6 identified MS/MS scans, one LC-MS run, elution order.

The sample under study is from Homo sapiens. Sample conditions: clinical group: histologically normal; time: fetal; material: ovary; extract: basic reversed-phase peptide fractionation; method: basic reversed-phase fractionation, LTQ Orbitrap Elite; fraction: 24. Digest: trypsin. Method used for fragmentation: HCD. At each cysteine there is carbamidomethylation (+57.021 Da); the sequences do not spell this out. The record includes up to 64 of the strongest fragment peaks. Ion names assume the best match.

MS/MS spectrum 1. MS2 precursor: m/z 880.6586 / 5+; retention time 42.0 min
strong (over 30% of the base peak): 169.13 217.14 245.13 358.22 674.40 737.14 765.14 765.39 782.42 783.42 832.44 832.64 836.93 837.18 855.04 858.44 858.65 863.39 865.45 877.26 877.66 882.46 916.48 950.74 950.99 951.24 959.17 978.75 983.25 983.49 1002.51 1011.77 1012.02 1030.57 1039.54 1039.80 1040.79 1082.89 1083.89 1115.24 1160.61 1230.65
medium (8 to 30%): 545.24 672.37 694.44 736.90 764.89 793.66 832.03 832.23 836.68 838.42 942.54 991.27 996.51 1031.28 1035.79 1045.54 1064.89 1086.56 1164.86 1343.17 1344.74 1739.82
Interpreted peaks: {"217.14": "a(2)", "245.13": "b(2)", "358.22": "b(3)", "672.37": "y(11)++", "674.40": "y(5)", "877.26": "precursor-NH3^5", "882.46": "y(23)+++", "942.54": "b(8)", "959.17": "y(25)+++", "1030.57": "y(8)", "1039.54": "b(9)-NH3", "1082.89": "y(29)+++", "1115.24": "y(30)+++", "1230.65": "y(10)"}
Rank 1: LMLLEKDVNPGGKEETPGQRPAVTETHQLAELNEKKNER - 90%
Bonds covered: 11 of 38 | Protein match: Serine/arginine repetitive matrix protein 2 (SRRM2, Q9UQ35) | Precursor neutral mass: 4398.257 Da

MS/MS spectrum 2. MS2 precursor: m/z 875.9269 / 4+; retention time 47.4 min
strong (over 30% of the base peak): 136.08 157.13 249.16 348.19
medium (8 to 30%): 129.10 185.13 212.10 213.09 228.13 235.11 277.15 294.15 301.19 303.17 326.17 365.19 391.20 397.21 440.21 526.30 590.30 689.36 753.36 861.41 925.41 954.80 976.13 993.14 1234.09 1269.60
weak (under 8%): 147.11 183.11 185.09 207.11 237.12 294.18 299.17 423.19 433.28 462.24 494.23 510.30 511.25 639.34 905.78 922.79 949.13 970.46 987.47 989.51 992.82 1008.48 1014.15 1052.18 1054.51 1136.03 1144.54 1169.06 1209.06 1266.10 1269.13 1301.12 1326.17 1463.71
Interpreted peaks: {"129.10": "y(1)-H2O", "136.08": "immonium Y", "147.11": "y(1)", "157.13": "a(2)", "185.09": "PD-CO internal", "185.13": "b(2)", "207.11": "AY-CO internal", "212.10": "NP internal", "213.09": "PD internal", "228.13": "IN internal", "235.11": "AY internal", "249.16": "YI-CO internal", "277.15": "YI internal", "294.15": "y(2)", "301.19": "y(3)-CH4SO", "326.17": "PDL internal", "348.19": "b(3)", "365.19": "y(3)", "391.20": "YIN internal", "397.21": "PDLA internal", "440.21": "INPD internal", "462.24": "AYIN internal", "510.30": "PDLAL internal", "526.30": "y(5)-CH4SO", "590.30": "y(5)", "639.34": "PDLALE internal", "689.36": "y(6)-CH4SO", "753.36": "y(6)", "861.41": "y(8)-CH4SO", "925.41": "y(8)", "976.13": "y(25)+++", "989.51": "y(9)-CH4SO", "1014.15": "y(26)+++", "1144.54": "y(19)++", "1301.12": "y(22)++", "1463.71": "y(25)++"}
Rank 1: LAYINPDLALEEKNKGNECFQKGDYPQAM(+15.99)K - 90%
Bonds covered: 12 of 29 | Protein match: Stress-induced-phosphoprotein 1 (STIP1, P31948) | Precursor neutral mass: 3499.678 Da

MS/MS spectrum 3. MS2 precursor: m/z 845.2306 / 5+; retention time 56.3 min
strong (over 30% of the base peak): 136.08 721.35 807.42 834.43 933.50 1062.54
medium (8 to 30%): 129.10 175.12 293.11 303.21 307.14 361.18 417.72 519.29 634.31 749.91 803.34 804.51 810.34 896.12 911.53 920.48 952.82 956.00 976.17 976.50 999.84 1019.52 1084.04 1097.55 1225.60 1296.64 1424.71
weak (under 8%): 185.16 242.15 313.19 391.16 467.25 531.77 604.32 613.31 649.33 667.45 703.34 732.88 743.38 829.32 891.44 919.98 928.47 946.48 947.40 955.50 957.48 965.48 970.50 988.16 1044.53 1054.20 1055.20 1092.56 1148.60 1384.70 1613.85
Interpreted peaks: {"136.08": "immonium Y", "175.12": "y(1)", "242.15": "LQ internal", "293.11": "YE internal", "303.21": "y(2)", "313.19": "ALQ internal", "361.18": "y(6)++", "391.16": "FQD internal", "417.72": "y(7)++", "467.25": "y(8)++", "519.29": "y(4)", "531.77": "y(9)++", "613.31": "y(10)++", "634.31": "y(5)", "667.45": "b(6)", "703.34": "y(6)-H2O", "721.35": "y(6)", "749.91": "b(13)++", "804.51": "b(7)", "807.42": "b(14)++", "834.43": "y(7)", "919.98": "b(16)++", "920.48": "b(16)++ isotope", "933.50": "y(8)", "955.50": "b(17)++", "956.00": "b(17)++ isotope", "976.17": "b(26)+++", "976.50": "b(26)+++ isotope", "999.84": "b(27)+++", "1019.52": "b(18)++", "1044.53": "y(9)-H2O", "1054.20": "b(28)+++", "1062.54": "y(9)", "1084.04": "b(19)++", "1225.60": "y(10)", "1296.64": "y(11)", "1424.71": "y(13)"}
Rank 1: KLALQLHPDRNPDDPQAQEKFQDLGAAYEVLSDSEKR - 99%
Bonds covered: 19 of 36 | Protein match: DnaJ homolog subfamily B member 11 (DNAJB11, Q9UBS4) | Precursor neutral mass: 4221.117 Da

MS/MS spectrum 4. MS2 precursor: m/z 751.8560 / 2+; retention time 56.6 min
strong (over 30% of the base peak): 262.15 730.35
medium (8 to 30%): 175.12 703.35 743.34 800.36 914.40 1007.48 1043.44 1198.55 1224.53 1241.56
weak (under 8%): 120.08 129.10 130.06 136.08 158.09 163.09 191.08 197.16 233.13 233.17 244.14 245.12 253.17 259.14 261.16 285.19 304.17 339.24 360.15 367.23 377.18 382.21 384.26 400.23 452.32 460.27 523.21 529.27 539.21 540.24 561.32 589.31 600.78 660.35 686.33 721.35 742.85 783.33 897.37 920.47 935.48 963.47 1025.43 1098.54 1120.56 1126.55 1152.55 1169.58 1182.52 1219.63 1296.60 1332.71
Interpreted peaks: {"120.08": "immonium F", "136.08": "immonium Y", "158.09": "y(1)-NH3", "163.09": "a(1)", "175.12": "y(1)", "191.08": "b(1)", "244.14": "y(2)-H2O", "245.12": "y(2)-NH3", "262.15": "y(2)", "304.17": "b(2)", "360.15": "y(3)-NH3", "377.18": "y(3)", "460.27": "b(3)", "523.21": "y(4)-NH3", "539.21": "PYYD internal", "540.24": "y(4)", "561.32": "a(4)", "589.31": "b(4)", "686.33": "b(5)-NH3", "703.35": "b(5)", "742.85": "precursor-H2O++", "743.34": "precursor-NH3++", "783.33": "y(6)-NH3", "800.36": "y(6)", "897.37": "y(7)-NH3", "914.40": "y(7)", "935.48": "a(7)", "963.47": "b(7)", "1025.43": "y(8)-H2O", "1043.44": "y(8)", "1182.52": "y(9)-NH3", "1224.53": "b(9)-NH3", "1241.56": "b(9)"}
Rank 1: (+43.01)-FLRENPYYDSR - 99%
Bonds covered: 9 of 10 | Protein match: Clathrin heavy chain 1 (CLTC, Q00610) | Precursor neutral mass: 1501.697 Da

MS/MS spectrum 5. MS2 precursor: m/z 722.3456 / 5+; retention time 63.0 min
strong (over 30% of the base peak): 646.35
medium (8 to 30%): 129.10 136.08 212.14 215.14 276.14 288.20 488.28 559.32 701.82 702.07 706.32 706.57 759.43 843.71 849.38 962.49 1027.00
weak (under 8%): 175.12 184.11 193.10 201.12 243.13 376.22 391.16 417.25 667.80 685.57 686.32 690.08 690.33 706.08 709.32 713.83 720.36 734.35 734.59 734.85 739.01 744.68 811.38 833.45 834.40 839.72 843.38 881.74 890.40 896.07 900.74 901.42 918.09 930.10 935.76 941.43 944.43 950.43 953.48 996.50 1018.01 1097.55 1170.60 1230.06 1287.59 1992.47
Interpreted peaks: {"136.08": "immonium Y", "175.12": "y(1)", "201.12": "IS internal", "212.14": "b(2)-CH4SO", "215.14": "EI-CO internal", "243.13": "EI internal", "276.14": "b(2)", "288.20": "y(2)", "391.16": "b(3)", "417.25": "y(3)", "488.28": "y(4)", "559.32": "y(5)", "646.35": "y(6)", "739.01": "b(18)+++", "759.43": "y(7)", "896.07": "b(23)+++", "950.43": "b(24)+++", "962.49": "y(9)-NH3"}
Rank 1: M(+15.99)KDTDSEEEIREAFRVFDKDGNGYISAAELR - 90%
Bonds covered: 11 of 30 | Precursor neutral mass: 3606.692 Da

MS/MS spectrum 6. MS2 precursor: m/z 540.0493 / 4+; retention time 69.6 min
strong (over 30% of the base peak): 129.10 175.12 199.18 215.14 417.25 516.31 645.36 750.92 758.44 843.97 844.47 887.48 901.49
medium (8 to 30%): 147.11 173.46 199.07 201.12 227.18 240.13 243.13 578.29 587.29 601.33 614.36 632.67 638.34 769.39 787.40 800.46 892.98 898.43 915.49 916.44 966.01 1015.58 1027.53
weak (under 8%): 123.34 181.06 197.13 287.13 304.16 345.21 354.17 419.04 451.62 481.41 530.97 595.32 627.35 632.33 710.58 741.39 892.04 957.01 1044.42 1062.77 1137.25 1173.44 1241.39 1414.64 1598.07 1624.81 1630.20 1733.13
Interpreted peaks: {"175.12": "y(1)", "199.18": "a(2)", "215.14": "LE-CO internal", "227.18": "b(2)", "243.13": "LE internal", "287.13": "y(2)-NH3", "304.16": "y(2)", "417.25": "y(3)", "516.31": "y(4)", "601.33": "y(15)+++", "627.35": "y(5)-H2O", "645.36": "y(5)", "750.92": "y(12)++", "758.44": "y(6)", "800.46": "y(13)++", "843.97": "y(14)++", "844.47": "y(14)++ isotope", "887.48": "y(7)", "892.98": "y(15)-NH3++", "901.49": "y(15)++", "966.01": "y(16)++", "1015.58": "y(8)"}
Rank 1: LLEDSVSRLEKEIEVLER - 99%
Bonds covered: 13 of 17 | Protein match: Paralemmin-1 (PALM, O75781) | Precursor neutral mass: 2156.168 Da